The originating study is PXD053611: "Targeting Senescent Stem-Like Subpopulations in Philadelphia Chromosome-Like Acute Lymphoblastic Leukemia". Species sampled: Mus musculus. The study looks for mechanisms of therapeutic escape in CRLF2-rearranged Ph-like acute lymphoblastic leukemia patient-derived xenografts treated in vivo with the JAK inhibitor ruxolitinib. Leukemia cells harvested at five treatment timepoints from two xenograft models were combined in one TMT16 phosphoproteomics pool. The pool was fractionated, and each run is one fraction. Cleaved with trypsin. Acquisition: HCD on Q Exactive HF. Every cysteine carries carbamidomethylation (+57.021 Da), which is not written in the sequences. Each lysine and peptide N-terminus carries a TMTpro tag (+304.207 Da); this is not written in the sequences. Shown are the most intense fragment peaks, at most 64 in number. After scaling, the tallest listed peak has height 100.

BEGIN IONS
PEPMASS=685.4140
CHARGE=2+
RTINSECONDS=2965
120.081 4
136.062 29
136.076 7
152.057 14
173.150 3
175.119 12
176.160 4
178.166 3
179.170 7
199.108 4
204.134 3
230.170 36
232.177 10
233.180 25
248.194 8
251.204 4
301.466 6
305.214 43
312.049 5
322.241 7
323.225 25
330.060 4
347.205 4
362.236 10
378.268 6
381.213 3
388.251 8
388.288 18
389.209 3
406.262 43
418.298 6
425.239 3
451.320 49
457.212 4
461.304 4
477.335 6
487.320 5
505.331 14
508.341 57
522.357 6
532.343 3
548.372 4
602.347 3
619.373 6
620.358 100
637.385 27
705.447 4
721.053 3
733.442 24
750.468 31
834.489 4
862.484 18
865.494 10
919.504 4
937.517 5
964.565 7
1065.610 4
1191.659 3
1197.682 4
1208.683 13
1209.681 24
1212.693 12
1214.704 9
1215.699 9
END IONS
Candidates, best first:
1. TVDIEGK (confident, 99%)
Elemental formula: C48[13C]14H106N10[15N]4O19
Calculated mass: 1368.8110 Da
Share of listed intensity explained: 55%
Bond coverage: 6 of 6
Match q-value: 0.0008
Taxon: Mus musculus
Order not fixed by the main ion series: none
Peak identities:
305.214 whole tag
378.268 a1
406.262 b1
451.320 y1
477.335 a2
487.320 b2-H2O
505.331 b2
508.341 y2
602.347 b3-H2O
619.373 y3-H2O
620.358 b3
637.385 y3
705.447 a4
733.442 b4
750.468 y4
834.489 a5
862.484 b5
865.494 y5
919.504 b6
964.565 y6